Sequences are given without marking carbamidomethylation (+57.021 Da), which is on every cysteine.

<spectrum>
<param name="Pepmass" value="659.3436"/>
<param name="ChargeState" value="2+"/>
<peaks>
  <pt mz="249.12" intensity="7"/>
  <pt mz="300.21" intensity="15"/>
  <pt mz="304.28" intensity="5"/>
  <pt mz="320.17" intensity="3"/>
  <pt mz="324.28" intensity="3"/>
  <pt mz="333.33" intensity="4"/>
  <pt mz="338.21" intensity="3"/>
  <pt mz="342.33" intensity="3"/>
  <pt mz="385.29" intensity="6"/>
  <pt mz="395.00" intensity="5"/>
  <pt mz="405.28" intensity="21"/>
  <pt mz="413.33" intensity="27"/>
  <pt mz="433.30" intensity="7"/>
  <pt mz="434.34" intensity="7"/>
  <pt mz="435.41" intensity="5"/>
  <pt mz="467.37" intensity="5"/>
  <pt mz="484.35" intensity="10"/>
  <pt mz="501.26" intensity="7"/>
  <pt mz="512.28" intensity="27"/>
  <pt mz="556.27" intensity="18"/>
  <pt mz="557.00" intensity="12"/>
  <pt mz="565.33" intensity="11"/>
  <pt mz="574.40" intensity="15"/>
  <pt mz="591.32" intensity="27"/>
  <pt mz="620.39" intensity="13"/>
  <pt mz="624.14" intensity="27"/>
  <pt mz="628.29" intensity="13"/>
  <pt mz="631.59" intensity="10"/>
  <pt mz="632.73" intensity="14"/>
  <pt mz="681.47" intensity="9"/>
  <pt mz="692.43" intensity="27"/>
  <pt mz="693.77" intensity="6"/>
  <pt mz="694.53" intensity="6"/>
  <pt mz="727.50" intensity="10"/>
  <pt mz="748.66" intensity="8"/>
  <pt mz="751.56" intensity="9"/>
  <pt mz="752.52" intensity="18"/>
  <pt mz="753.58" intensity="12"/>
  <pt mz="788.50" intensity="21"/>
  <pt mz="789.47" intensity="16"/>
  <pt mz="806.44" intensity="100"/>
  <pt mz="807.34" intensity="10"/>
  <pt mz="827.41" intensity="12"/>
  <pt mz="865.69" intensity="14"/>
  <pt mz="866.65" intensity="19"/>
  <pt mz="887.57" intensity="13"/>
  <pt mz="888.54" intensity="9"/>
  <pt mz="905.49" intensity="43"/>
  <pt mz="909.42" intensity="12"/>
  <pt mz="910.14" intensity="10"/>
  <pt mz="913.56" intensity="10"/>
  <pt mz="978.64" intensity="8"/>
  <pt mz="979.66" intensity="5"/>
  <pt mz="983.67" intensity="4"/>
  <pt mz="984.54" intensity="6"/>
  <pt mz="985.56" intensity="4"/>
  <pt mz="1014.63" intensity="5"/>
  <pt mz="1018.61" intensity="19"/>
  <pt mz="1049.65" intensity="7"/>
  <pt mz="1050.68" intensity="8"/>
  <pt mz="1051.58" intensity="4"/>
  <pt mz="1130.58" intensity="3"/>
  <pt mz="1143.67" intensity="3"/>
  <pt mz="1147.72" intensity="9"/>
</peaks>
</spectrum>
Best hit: AVELVNTWTER
Probability: 0.99
Mods: none
Monoisotopic mass: 1316.6725 Da
Intensity explained: 52%
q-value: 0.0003
Protein match: FYVE, RhoGEF and PH domain-containing protein 1 (FGD1, P98174)
Position in protein: 477-487
Species: Homo sapiens
Observed mass: 1316.673 Da
Order taken from the database: none
Peaks accounted for:
  300.21 b3
  304.28 y2
  385.29 a4
  405.28 y3
  413.33 b4
  484.35 a5
  512.28 b5
  574.40 y9++ or y4-NH3
  591.32 y4
  624.14 y10++
  692.43 y5
  727.50 b7
  806.44 y6
  807.34 y6 13C
  905.49 y7
  913.56 b8
  1014.63 b9
  1018.61 y8
  1130.58 y9-NH3
  1143.67 b10
  1147.72 y9

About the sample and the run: The sample was sourced from Homo sapiens. The sample was digested using trypsin. The instrument used was LTQ Orbitrap Velos. Fragments were measured at unit resolution, so match them within 0.5 m/z.